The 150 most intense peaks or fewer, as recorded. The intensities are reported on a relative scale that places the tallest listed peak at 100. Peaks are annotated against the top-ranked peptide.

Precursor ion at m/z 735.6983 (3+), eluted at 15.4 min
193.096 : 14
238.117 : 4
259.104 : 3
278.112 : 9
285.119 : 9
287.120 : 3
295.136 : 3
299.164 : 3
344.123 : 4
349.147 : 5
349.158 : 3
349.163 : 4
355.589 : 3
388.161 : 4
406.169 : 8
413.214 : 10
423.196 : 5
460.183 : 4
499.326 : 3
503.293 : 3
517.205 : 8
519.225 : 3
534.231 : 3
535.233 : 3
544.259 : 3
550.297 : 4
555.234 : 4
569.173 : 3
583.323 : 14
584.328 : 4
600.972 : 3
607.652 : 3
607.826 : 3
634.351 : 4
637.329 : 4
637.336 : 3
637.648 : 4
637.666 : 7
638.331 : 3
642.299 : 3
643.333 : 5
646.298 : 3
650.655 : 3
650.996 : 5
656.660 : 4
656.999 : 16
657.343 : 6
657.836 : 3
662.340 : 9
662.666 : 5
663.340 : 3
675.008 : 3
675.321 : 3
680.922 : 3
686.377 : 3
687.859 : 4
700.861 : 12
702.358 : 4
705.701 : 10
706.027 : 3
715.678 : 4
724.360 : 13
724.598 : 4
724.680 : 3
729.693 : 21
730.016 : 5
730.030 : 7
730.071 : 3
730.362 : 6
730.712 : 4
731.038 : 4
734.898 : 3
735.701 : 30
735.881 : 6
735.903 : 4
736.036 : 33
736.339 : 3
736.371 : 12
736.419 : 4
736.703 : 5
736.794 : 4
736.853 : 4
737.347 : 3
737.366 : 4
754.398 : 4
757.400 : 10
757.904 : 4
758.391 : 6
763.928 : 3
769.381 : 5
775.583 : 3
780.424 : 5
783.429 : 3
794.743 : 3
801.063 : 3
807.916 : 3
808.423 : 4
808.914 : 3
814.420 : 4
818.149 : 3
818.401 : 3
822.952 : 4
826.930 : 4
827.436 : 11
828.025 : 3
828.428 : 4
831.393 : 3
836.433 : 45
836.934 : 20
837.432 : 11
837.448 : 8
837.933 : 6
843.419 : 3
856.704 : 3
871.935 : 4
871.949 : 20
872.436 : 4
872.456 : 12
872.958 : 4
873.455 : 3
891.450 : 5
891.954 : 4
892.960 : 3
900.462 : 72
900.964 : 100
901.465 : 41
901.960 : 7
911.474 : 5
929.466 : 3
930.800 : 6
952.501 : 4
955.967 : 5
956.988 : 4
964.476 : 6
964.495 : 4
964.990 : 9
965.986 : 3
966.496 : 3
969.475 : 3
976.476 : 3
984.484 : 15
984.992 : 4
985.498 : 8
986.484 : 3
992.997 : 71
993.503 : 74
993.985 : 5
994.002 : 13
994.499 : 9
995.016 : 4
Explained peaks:
mz,ion
193.096,a2
278.112,b3
285.119,y2
388.161,b4-H2O
406.169,b4
413.214,y3
517.205,b6-NH3
534.231,b6
583.323,y5
584.328,y5 13C
643.333,y19 3+
657.343,y12 2+
662.340,y20 3+
700.861,y13 2+
729.693,prec-H2O 3+
730.016,prec-NH3 3+
730.030,prec-H2O 3+ 13C
730.362,prec-H2O 3+ 13C2
735.701,prec 3+
736.036,prec 3+ 13C
736.371,prec 3+ 13C2
736.703,prec 3+ 13C3
757.400,y14 2+
757.904,y14 2+ 13C
783.429,y7
807.916,y15 2+
808.423,y15 2+ 13C
827.436,y16-H2O 2+
831.393,b18-H2O 2+
836.433,y16 2+
836.934,y16 2+ 13C
837.432,y16 2+ 13C2
837.933,y16 2+ 13C3
871.949,y17 2+
872.456,y17 2+ 13C
872.958,y17 2+ 13C2
873.455,y17 2+ 13C3
891.450,y18-H2O 2+
891.954,y18-H2O 2+ 13C
900.462,y18 2+
900.964,y18 2+ 13C
901.465,y18 2+ 13C2
901.960,y18 2+ 13C3
955.967,y19-NH3 2+
964.495,y19 2+
964.990,y19 2+ 13C
984.484,y20-NH3 2+
984.992,y20-NH3 2+ 13C
985.498,y20-NH3 2+ 13C2
992.997,y20 2+
993.503,y20 2+ 13C
994.002,y20 2+ 13C2
994.499,y20 2+ 13C3
Assignment: GYGQGAGTLSTDKGESLGIKHE
Posterior probability: 99%
Calculated mass: 2204.0709 Da
Precursor mass error: +1.0 ppm
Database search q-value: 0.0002
Protein: Cysteine and glycine-rich protein 1 (Csrp1, P97315)
Protein's organism: Mus musculus
Neutral mass: 2204.073 Da

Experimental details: The specimen is from Mus musculus. Sample conditions: material: kidney; extract: endogenous peptide extract. Sample preparation did not include digestion with a protease. Spectra were acquired on timsTOF HT.